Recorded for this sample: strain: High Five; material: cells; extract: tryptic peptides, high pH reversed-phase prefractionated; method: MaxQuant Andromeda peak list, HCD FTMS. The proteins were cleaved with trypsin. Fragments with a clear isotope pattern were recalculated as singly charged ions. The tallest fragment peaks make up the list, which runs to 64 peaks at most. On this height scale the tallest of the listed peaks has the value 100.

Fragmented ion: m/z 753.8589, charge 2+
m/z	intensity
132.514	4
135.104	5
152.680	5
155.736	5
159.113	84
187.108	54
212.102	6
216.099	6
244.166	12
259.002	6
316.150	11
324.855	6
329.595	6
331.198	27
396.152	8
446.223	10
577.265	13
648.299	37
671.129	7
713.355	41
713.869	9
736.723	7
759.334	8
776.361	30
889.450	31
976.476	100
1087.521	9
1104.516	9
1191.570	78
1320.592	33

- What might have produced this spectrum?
  SVESQSLQAMDSPK, probability 99%

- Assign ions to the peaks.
  a2 at 159.113; b2 at 187.108; SQ internal at 216.099; y2 at 244.166; b3 at 316.150; y3 at 331.198; y4 at 446.223; y5 at 577.265; y6 at 648.299; b7-H2O at 713.355; y7-NH3 at 759.334; y7 at 776.361; y8 at 889.450; y9 at 976.476; y10-NH3 at 1087.521; y11 at 1191.570; y12 at 1320.592